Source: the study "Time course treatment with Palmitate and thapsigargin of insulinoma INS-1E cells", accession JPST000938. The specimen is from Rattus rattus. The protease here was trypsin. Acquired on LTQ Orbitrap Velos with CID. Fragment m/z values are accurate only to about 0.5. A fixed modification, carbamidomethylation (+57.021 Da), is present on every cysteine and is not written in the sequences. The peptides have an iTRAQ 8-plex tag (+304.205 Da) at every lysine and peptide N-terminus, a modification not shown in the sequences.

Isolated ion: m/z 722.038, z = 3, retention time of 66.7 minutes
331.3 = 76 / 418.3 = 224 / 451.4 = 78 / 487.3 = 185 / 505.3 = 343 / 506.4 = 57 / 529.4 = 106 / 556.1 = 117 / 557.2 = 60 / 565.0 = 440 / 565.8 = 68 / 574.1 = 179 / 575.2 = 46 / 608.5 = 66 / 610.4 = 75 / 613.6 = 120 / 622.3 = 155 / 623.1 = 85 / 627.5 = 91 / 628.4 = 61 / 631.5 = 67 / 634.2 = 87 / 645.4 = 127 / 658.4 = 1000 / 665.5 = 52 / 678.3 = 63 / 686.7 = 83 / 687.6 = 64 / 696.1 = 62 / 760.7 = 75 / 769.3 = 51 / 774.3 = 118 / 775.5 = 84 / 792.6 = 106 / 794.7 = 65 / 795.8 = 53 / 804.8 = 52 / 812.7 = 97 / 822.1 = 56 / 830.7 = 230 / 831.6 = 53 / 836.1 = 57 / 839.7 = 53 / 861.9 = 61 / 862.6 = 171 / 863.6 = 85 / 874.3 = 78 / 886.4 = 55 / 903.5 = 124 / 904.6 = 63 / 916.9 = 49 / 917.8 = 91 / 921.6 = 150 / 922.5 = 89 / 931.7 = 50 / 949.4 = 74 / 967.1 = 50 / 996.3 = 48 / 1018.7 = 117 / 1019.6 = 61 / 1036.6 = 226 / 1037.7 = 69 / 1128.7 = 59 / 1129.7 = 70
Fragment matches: {"y10^2": 565.0, "b2": 505.3, "y15^2": 830.7, "b7": 1036.6, "b1": 418.3, "b2-18": 487.3, "b5": 862.6, "b9-18^2": 622.3, "a6": 921.6, "y6": 645.4, "y8": 903.5, "y7-18": 774.3, "b7-18": 1018.7, "b14^2": 917.8, "y6-18": 627.5, "b5+i": 863.6, "y3": 331.3, "b7+i": 1037.7, "b9^2": 631.5, "y11^2": 608.5, "y8+i": 904.6, "b7-18+i": 1019.6, "y10": 1128.7, "b2+i": 506.4, "b15^2": 967.1, "b6-18": 931.7}
Peptide call: LSPPYSSPQE[-18.0106]FAQDVGR
Conf.: 75%
Runners-up: -
Precursor neutral mass: 2163.092 Da